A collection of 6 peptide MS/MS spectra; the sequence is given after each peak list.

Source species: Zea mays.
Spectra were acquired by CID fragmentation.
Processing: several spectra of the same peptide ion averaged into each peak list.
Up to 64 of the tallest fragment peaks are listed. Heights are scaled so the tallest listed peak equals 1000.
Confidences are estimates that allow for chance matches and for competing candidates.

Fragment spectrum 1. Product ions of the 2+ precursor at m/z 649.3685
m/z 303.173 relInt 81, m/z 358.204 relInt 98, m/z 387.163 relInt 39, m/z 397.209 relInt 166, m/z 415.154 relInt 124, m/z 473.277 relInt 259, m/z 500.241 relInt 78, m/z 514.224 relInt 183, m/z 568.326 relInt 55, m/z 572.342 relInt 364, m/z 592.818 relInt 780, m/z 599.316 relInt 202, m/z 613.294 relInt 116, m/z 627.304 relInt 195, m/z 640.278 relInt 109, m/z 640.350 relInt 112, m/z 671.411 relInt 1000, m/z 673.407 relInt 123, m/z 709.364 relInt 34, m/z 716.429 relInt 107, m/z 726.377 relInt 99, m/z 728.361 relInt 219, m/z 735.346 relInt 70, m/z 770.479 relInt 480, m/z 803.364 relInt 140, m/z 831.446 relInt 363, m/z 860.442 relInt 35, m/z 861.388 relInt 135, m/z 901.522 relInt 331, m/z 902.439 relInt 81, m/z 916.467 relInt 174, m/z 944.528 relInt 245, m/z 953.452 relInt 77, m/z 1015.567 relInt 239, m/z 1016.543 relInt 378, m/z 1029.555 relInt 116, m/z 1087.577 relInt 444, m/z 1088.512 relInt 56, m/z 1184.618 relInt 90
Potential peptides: {"LPADMVVVGIGAR": "99%"}
Calculated mass: 1296.7224 Da; Share of listed intensity explained: 68%
Fragment matches:
m/z 303.173 relInt 81 label y3, m/z 358.204 relInt 98 label ?, m/z 387.163 relInt 39 label ?, m/z 397.209 relInt 166 label b4, m/z 415.154 relInt 124 label int PADM, m/z 473.277 relInt 259 label y5, m/z 500.241 relInt 78 label ?, m/z 514.224 relInt 183 label int PADMV, m/z 568.326 relInt 55 label ?, m/z 572.342 relInt 364 label y6, m/z 592.818 relInt 780 label y12²⁺, m/z 599.316 relInt 202 label a6, m/z 613.294 relInt 116 label int PADMVV, m/z 627.304 relInt 195 label b6, m/z 640.278 relInt 109 label ?, m/z 640.350 relInt 112 label parent-H2O²⁺, m/z 671.411 relInt 1000 label y7, m/z 673.407 relInt 123 label ?, m/z 709.364 relInt 34 label ?, m/z 716.429 relInt 107 label ?, m/z 726.377 relInt 99 label b7, m/z 728.361 relInt 219 label ?, m/z 735.346 relInt 70 label ?, m/z 770.479 relInt 480 label y8, m/z 803.364 relInt 140 label ?, m/z 831.446 relInt 363 label ?, m/z 860.442 relInt 35 label ?, m/z 861.388 relInt 135 label ?, m/z 901.522 relInt 331 label y9, m/z 902.439 relInt 81 label ?, m/z 916.467 relInt 174 label ?, m/z 944.528 relInt 245 label ?, m/z 953.452 relInt 77 label ?, m/z 1015.567 relInt 239 label ?, m/z 1016.543 relInt 378 label y10, m/z 1029.555 relInt 116 label ?, m/z 1087.577 relInt 444 label y11, m/z 1088.512 relInt 56 label ?, m/z 1184.618 relInt 90 label y12

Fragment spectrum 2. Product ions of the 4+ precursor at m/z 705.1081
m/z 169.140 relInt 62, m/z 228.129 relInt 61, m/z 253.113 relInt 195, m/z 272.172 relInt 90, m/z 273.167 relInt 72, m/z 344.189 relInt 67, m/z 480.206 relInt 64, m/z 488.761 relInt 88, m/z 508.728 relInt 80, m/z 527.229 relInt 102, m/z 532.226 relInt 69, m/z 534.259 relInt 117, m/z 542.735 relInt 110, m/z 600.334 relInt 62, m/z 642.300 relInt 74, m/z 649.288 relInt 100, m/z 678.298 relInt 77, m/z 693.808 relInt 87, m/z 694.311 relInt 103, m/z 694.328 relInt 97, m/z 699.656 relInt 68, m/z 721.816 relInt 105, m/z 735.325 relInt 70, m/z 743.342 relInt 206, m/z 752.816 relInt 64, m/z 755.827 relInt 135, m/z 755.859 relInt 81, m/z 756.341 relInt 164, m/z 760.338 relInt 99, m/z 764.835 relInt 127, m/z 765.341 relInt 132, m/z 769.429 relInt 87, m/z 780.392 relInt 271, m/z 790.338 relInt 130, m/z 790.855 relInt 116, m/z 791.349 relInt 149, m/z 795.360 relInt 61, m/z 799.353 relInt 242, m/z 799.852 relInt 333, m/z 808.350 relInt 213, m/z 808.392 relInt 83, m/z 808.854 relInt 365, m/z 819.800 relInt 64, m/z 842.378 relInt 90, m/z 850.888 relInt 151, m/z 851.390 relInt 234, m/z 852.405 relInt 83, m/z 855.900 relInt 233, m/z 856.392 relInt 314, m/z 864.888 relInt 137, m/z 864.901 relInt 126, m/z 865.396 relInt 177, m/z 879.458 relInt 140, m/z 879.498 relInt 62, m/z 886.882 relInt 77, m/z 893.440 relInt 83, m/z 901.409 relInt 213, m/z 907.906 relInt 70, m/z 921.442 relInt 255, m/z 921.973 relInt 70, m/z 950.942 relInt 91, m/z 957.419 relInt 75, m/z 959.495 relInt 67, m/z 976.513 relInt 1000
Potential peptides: {"LHDHEPFHAAAGASSSLLPVFVFDPR": "90%"}
Calculated mass: 2816.4034 Da; Share of listed intensity explained: 54%
Fragment matches:
m/z 169.140 relInt 62 label ?, m/z 228.129 relInt 61 label ?, m/z 253.113 relInt 195 label ?, m/z 272.172 relInt 90 label y2, m/z 273.167 relInt 72 label ?, m/z 344.189 relInt 67 label int PVF, m/z 480.206 relInt 64 label ?, m/z 488.761 relInt 88 label y8²⁺, m/z 508.728 relInt 80 label ?, m/z 527.229 relInt 102 label ?, m/z 532.226 relInt 69 label ?, m/z 534.259 relInt 117 label y4, m/z 542.735 relInt 110 label b9²⁺, m/z 600.334 relInt 62 label ?, m/z 642.300 relInt 74 label b12²⁺, m/z 649.288 relInt 100 label ?, m/z 678.298 relInt 77 label ?, m/z 693.808 relInt 87 label ?, m/z 694.311 relInt 103 label ?, m/z 694.328 relInt 97 label ?, m/z 699.656 relInt 68 label ?, m/z 721.816 relInt 105 label ?, m/z 735.325 relInt 70 label ?, m/z 743.342 relInt 206 label ?, m/z 752.816 relInt 64 label ?, m/z 755.827 relInt 135 label b15-H2O²⁺, m/z 755.859 relInt 81 label ?, m/z 756.341 relInt 164 label b15-H2O²⁺ 13C, m/z 760.338 relInt 99 label ?, m/z 764.835 relInt 127 label b15²⁺, m/z 765.341 relInt 132 label b15²⁺ 13C, m/z 769.429 relInt 87 label ?, m/z 780.392 relInt 271 label y6, m/z 790.338 relInt 130 label ?, m/z 790.855 relInt 116 label ?, m/z 791.349 relInt 149 label ?, m/z 795.360 relInt 61 label ?, m/z 799.353 relInt 242 label b16-H2O²⁺, m/z 799.852 relInt 333 label b16-H2O²⁺ 13C, m/z 808.350 relInt 213 label b16²⁺, m/z 808.392 relInt 83 label ?, m/z 808.854 relInt 365 label b16²⁺ 13C, m/z 819.800 relInt 64 label ?, m/z 842.378 relInt 90 label ?, m/z 850.888 relInt 151 label ?, m/z 851.390 relInt 234 label ?, m/z 852.405 relInt 83 label ?, m/z 855.900 relInt 233 label b17-H2O²⁺, m/z 856.392 relInt 314 label y24³⁺, m/z 864.888 relInt 137 label ?, m/z 864.901 relInt 126 label b17²⁺, m/z 865.396 relInt 177 label b17²⁺ 13C, m/z 879.458 relInt 140 label y7, m/z 879.498 relInt 62 label ?, m/z 886.882 relInt 77 label ?, m/z 893.440 relInt 83 label ?, m/z 901.409 relInt 213 label ?, m/z 907.906 relInt 70 label ?, m/z 921.442 relInt 255 label b18²⁺, m/z 921.973 relInt 70 label ?, m/z 950.942 relInt 91 label ?, m/z 957.419 relInt 75 label ?, m/z 959.495 relInt 67 label y8-NH3, m/z 976.513 relInt 1000 label y8

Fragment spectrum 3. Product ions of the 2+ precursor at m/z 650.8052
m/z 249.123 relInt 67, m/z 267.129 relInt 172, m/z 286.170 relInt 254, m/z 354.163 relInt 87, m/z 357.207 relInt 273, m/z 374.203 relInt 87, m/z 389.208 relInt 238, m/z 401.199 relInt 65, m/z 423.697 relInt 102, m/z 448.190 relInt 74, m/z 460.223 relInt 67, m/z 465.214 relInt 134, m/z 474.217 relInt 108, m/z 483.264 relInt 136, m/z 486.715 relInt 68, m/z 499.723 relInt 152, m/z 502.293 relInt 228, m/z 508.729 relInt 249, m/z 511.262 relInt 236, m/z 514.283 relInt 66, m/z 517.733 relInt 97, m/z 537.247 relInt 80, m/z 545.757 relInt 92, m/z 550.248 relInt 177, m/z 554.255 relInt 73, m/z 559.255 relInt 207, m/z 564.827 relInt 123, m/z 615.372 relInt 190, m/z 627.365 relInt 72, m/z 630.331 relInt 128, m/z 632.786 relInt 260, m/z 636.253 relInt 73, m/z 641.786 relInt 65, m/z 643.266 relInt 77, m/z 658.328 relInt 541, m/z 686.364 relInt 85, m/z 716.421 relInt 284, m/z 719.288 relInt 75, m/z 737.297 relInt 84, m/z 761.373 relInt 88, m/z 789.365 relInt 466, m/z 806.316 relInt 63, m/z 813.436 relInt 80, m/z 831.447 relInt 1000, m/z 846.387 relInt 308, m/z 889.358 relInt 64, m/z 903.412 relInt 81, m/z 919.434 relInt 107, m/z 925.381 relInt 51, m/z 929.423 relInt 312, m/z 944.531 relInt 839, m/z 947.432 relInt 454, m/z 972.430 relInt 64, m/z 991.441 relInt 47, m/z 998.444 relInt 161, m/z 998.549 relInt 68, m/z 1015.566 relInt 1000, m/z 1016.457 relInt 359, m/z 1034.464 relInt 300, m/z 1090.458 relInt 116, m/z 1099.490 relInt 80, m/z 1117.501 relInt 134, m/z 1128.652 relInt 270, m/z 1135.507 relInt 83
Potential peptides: {"PIYHFMGTSTF": "99%"}
Calculated mass: 1299.5958 Da; Share of listed intensity explained: 43%; Organism: Zea mays
Fragment matches:
m/z 249.123 relInt 67 label y2-H2O, m/z 267.129 relInt 172 label y2, m/z 286.170 relInt 254 label ?, m/z 354.163 relInt 87 label y3, m/z 357.207 relInt 273 label ?, m/z 374.203 relInt 87 label b3, m/z 389.208 relInt 238 label ?, m/z 401.199 relInt 65 label ?, m/z 423.697 relInt 102 label b7²⁺, m/z 448.190 relInt 74 label int YHF, m/z 460.223 relInt 67 label ?, m/z 465.214 relInt 134 label b8-H2O²⁺, m/z 474.217 relInt 108 label b8²⁺, m/z 483.264 relInt 136 label a4, m/z 486.715 relInt 68 label ?, m/z 499.723 relInt 152 label ?, m/z 502.293 relInt 228 label ?, m/z 508.729 relInt 249 label b9-H2O²⁺, m/z 511.262 relInt 236 label b4, m/z 514.283 relInt 66 label ?, m/z 517.733 relInt 97 label b9²⁺, m/z 537.247 relInt 80 label ?, m/z 545.757 relInt 92 label ?, m/z 550.248 relInt 177 label ?, m/z 554.255 relInt 73 label ?, m/z 559.255 relInt 207 label b10-H2O²⁺, m/z 564.827 relInt 123 label ?, m/z 615.372 relInt 190 label ?, m/z 627.365 relInt 72 label ?, m/z 630.331 relInt 128 label a5, m/z 632.786 relInt 260 label ?, m/z 636.253 relInt 73 label ?, m/z 641.786 relInt 65 label parent-H2O²⁺, m/z 643.266 relInt 77 label y6, m/z 658.328 relInt 541 label b5, m/z 686.364 relInt 85 label ?, m/z 716.421 relInt 284 label ?, m/z 719.288 relInt 75 label ?, m/z 737.297 relInt 84 label ?, m/z 761.373 relInt 88 label a6, m/z 789.365 relInt 466 label b6, m/z 806.316 relInt 63 label ?, m/z 813.436 relInt 80 label ?, m/z 831.447 relInt 1000 label ?, m/z 846.387 relInt 308 label b7, m/z 889.358 relInt 64 label ?, m/z 903.412 relInt 81 label ?, m/z 919.434 relInt 107 label a8, m/z 925.381 relInt 51 label ?, m/z 929.423 relInt 312 label b8-H2O, m/z 944.531 relInt 839 label ?, m/z 947.432 relInt 454 label b8, m/z 972.430 relInt 64 label ?, m/z 991.441 relInt 47 label ?, m/z 998.444 relInt 161 label ?, m/z 998.549 relInt 68 label ?, m/z 1015.566 relInt 1000 label ?, m/z 1016.457 relInt 359 label b9-H2O, m/z 1034.464 relInt 300 label b9, m/z 1090.458 relInt 116 label y9, m/z 1099.490 relInt 80 label ?, m/z 1117.501 relInt 134 label b10-H2O, m/z 1128.652 relInt 270 label ?, m/z 1135.507 relInt 83 label b10

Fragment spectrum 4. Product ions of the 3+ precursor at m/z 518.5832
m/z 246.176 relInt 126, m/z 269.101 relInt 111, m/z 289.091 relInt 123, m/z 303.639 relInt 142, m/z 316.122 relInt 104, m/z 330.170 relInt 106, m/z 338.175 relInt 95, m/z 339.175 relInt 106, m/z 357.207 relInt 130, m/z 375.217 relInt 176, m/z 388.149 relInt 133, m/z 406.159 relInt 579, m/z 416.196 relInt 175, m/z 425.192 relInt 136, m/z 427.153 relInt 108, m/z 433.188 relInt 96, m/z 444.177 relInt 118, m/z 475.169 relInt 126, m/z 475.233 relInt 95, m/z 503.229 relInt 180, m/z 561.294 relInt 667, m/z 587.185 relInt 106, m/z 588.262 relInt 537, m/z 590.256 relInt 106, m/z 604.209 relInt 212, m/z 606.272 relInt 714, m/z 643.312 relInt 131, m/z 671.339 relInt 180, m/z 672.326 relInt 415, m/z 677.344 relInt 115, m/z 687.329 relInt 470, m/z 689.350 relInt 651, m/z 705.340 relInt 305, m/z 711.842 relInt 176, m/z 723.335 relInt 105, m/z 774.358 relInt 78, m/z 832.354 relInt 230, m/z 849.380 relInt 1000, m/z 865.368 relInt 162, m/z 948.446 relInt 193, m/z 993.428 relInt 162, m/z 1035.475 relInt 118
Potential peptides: {"MHHLSVC[Carbamidomethyl]QWEVK": "99%"}
Calculated mass: 1552.7279 Da; Share of listed intensity explained: 90%
Fragment matches:
m/z 246.176 relInt 126 label y2, m/z 269.101 relInt 111 label b2, m/z 289.091 relInt 123 label int C[Carbamidomethyl]Q, m/z 303.639 relInt 142 label b5²⁺, m/z 316.122 relInt 104 label int WE, m/z 330.170 relInt 106 label ?, m/z 338.175 relInt 95 label int HLS, m/z 339.175 relInt 106 label ?, m/z 357.207 relInt 130 label y3-H2O, m/z 375.217 relInt 176 label y3, m/z 388.149 relInt 133 label b3-H2O, m/z 406.159 relInt 579 label b3, m/z 416.196 relInt 175 label ?, m/z 425.192 relInt 136 label y6²⁺, m/z 427.153 relInt 108 label ?, m/z 433.188 relInt 96 label b7²⁺, m/z 444.177 relInt 118 label int QWE, m/z 475.169 relInt 126 label int C[Carbamidomethyl]QW, m/z 475.233 relInt 95 label int HHLS, m/z 503.229 relInt 180 label ?, m/z 561.294 relInt 667 label y4, m/z 587.185 relInt 106 label ?, m/z 588.262 relInt 537 label b5-H2O, m/z 590.256 relInt 106 label b9²⁺, m/z 604.209 relInt 212 label int C[Carbamidomethyl]QWE, m/z 606.272 relInt 714 label b5, m/z 643.312 relInt 131 label y10²⁺, m/z 671.339 relInt 180 label y5-H2O, m/z 672.326 relInt 415 label y5-NH3, m/z 677.344 relInt 115 label a6, m/z 687.329 relInt 470 label b6-H2O, m/z 689.350 relInt 651 label y5, m/z 705.340 relInt 305 label b6, m/z 711.842 relInt 176 label y11²⁺, m/z 723.335 relInt 105 label ?, m/z 774.358 relInt 78 label ?, m/z 832.354 relInt 230 label y6-NH3, m/z 849.380 relInt 1000 label y6, m/z 865.368 relInt 162 label b7, m/z 948.446 relInt 193 label y7, m/z 993.428 relInt 162 label b8, m/z 1035.475 relInt 118 label y8

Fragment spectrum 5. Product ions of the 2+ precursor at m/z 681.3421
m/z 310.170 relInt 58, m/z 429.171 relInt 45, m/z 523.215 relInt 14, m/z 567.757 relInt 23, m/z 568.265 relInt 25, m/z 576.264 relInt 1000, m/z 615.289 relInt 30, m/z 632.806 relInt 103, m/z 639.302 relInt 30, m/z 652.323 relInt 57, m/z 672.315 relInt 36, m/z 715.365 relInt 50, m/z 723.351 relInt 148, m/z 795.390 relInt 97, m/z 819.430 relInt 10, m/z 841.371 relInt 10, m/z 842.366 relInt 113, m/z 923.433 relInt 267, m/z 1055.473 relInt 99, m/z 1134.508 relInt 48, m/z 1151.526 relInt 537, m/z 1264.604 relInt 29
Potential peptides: {"PLPMEAALNDYK": "99%"}
Calculated mass: 1360.6697 Da; Share of listed intensity explained: 85%
Fragment matches:
m/z 310.170 relInt 58 label y2, m/z 429.171 relInt 45 label int PMEA, m/z 523.215 relInt 14 label ?, m/z 567.757 relInt 23 label y10-NH3²⁺, m/z 568.265 relInt 25 label b5, m/z 576.264 relInt 1000 label y10²⁺, m/z 615.289 relInt 30 label ?, m/z 632.806 relInt 103 label y11²⁺, m/z 639.302 relInt 30 label b6, m/z 652.323 relInt 57 label y5, m/z 672.315 relInt 36 label parent-H2O²⁺, m/z 715.365 relInt 50 label ?, m/z 723.351 relInt 148 label y6, m/z 795.390 relInt 97 label ?, m/z 819.430 relInt 10 label ?, m/z 841.371 relInt 10 label ?, m/z 842.366 relInt 113 label ?, m/z 923.433 relInt 267 label y8, m/z 1055.473 relInt 99 label ?, m/z 1134.508 relInt 48 label y10-NH3, m/z 1151.526 relInt 537 label y10, m/z 1264.604 relInt 29 label y11

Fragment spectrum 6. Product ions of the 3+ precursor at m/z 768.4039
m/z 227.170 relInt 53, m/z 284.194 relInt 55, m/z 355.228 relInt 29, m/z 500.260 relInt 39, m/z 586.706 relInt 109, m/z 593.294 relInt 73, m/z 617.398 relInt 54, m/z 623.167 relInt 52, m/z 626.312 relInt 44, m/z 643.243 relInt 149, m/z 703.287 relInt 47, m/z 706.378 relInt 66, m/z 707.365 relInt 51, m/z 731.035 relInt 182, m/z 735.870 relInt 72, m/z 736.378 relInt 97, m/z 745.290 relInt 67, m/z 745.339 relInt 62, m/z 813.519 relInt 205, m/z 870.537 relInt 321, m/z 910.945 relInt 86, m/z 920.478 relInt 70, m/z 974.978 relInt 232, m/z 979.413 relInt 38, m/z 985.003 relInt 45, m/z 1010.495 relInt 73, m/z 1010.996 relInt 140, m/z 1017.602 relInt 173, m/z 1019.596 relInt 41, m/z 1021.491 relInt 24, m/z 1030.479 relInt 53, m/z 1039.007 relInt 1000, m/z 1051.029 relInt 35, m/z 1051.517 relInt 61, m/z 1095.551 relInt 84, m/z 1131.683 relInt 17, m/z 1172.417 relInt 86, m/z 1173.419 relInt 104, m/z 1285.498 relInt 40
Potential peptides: {"LIGAGAFGFHPTLEWIFVGDR": "90%"}
Calculated mass: 2302.1899 Da; Share of listed intensity explained: 48%
Fragment matches:
m/z 227.170 relInt 53 label b2, m/z 284.194 relInt 55 label b3, m/z 355.228 relInt 29 label b4, m/z 500.260 relInt 39 label ?, m/z 586.706 relInt 109 label ?, m/z 593.294 relInt 73 label y5, m/z 617.398 relInt 54 label ?, m/z 623.167 relInt 52 label ?, m/z 626.312 relInt 44 label ?, m/z 643.243 relInt 149 label ?, m/z 703.287 relInt 47 label ?, m/z 706.378 relInt 66 label y6, m/z 707.365 relInt 51 label ?, m/z 731.035 relInt 182 label ?, m/z 735.870 relInt 72 label ?, m/z 736.378 relInt 97 label ?, m/z 745.290 relInt 67 label ?, m/z 745.339 relInt 62 label ?, m/z 813.519 relInt 205 label ?, m/z 870.537 relInt 321 label ?, m/z 910.945 relInt 86 label y15²⁺, m/z 920.478 relInt 70 label b17-H2O²⁺, m/z 974.978 relInt 232 label y17²⁺, m/z 979.413 relInt 38 label ?, m/z 985.003 relInt 45 label ?, m/z 1010.495 relInt 73 label y18²⁺, m/z 1010.996 relInt 140 label y18²⁺ 13C, m/z 1017.602 relInt 173 label ?, m/z 1019.596 relInt 41 label ?, m/z 1021.491 relInt 24 label y8, m/z 1030.479 relInt 53 label y19-NH3²⁺, m/z 1039.007 relInt 1000 label y19²⁺, m/z 1051.029 relInt 35 label ?, m/z 1051.517 relInt 61 label ?, m/z 1095.551 relInt 84 label y20²⁺, m/z 1131.683 relInt 17 label ?, m/z 1172.417 relInt 86 label ?, m/z 1173.419 relInt 104 label ?, m/z 1285.498 relInt 40 label ?